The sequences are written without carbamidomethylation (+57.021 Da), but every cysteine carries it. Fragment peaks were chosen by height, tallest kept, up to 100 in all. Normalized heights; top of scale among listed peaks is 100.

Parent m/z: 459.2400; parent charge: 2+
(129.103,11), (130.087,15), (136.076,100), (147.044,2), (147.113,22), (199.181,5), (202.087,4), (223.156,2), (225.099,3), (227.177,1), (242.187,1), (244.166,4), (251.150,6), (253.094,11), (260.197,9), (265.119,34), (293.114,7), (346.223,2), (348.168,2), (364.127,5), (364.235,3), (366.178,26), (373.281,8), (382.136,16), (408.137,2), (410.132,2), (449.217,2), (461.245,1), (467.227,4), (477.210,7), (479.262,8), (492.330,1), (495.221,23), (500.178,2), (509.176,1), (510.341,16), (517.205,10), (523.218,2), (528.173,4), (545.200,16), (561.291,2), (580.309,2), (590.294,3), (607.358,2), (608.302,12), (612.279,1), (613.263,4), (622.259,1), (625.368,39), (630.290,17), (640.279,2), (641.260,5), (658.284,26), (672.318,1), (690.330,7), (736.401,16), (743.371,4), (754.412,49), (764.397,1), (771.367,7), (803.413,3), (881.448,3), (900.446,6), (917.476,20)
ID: YEDHLIK, 99%
Modifications: none
Chemical formula: C42H64N10O13
Share of listed intensity explained: 86%
Species: Trichoplusia ni
Measured neutral mass: 916.465 Da
Stretches of unproven order: none
Fragment matches:
129.103 y_1-H2O
130.087 y_1-NH3
136.076 imm. Y
147.113 y_1
199.181 internal-LI-CO
223.156 internal-HL-CO
225.099 internal-DH-CO
227.177 internal-LI
242.187 y_2-H2O
251.150 internal-HL
253.094 internal-DH
260.197 y_2
265.119 a_2
293.114 b_2
364.127 internal-EDH-H2O
364.235 internal-HLI
366.178 internal-DHL
373.281 y_3
382.136 internal-EDH
408.137 b_3
479.262 internal-DHLI
492.330 y_4-H2O
495.221 internal-EDHL
510.341 y_4
517.205 a_4
545.200 b_4
607.358 y_5-H2O
625.368 y_5
630.290 a_5
640.279 b_5-H2O
658.284 b_5
736.401 y_6-H2O
743.371 a_6
754.412 y_6
771.367 b_6
917.476 prec

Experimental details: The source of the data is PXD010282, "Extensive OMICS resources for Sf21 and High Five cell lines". The study covers Spodoptera frugiperda and Trichoplusia ni. Sample details: strain: High Five; material: cells; extract: tryptic peptides, high pH reversed-phase prefractionated; method: MaxQuant Andromeda peak list, HCD FTMS. Protease for the digest: trypsin. Fragments with a clear isotope pattern were recalculated as singly charged ions.